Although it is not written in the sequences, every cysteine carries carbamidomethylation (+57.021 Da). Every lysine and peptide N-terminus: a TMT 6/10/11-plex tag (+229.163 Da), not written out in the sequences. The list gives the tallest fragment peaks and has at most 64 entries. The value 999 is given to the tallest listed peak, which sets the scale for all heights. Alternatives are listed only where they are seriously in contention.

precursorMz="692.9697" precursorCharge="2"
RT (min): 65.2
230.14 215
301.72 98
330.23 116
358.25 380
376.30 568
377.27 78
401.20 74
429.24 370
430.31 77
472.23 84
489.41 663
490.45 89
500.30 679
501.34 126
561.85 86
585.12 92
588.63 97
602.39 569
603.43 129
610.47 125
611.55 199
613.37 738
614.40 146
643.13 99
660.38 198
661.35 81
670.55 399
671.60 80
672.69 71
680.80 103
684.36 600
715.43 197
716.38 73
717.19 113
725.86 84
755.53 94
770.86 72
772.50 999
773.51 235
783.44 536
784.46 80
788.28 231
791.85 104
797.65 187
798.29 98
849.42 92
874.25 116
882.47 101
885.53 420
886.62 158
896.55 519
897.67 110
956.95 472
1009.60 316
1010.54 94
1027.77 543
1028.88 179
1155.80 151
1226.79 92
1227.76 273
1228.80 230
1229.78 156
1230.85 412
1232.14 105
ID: QAALGLILK (prob. 99%)
Mass error: +2.1 ppm
Explained intensity: 67%
Bond coverage: 8 of 8
Species: Homo sapiens
Measured neutral mass: 1383.925 Da
Peptide ends: one end was not made by the enzyme
Annotated peaks:
ion	m/z
y1	376.30
y2	489.41
y3	602.39
y4	715.43
y5	772.50
y6	885.53
y8	1027.77
b1	358.25
b2	429.24
b3	500.30
b4	613.37
b6	783.44
b7	896.55
b8	1009.60
y5-NH3	755.53
a1	330.23
a2	401.20
a3 or y2-NH3	472.23
prec-H2O++	684.36
y1 M+1	377.27
b2 M+1	430.31
y2 M+1	490.45
b3 M+1	501.34
y3 M+1	603.43
b4 M+1	614.40
y4 M+1	716.38
y5 M+1	773.51
b6 M+1	784.46
y6 M+1	886.62
b7 M+1	897.67
b8 M+1	1010.54
y8 M+1	1028.88

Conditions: The sample under study is from Homo sapiens. Recorded for this sample: material: cells (streptavidin-enriched proximity-labeled proteins); genotype: doxycycline-inducible AT1R-APEX overexpression; extract: biotin-streptavidin enrichment; method: TMT multiplexed labeling, Orbitrap. Peptides were generated by digestion with trypsin. Fragmentation technique: CID. Fragment m/z values are accurate only to about 0.5.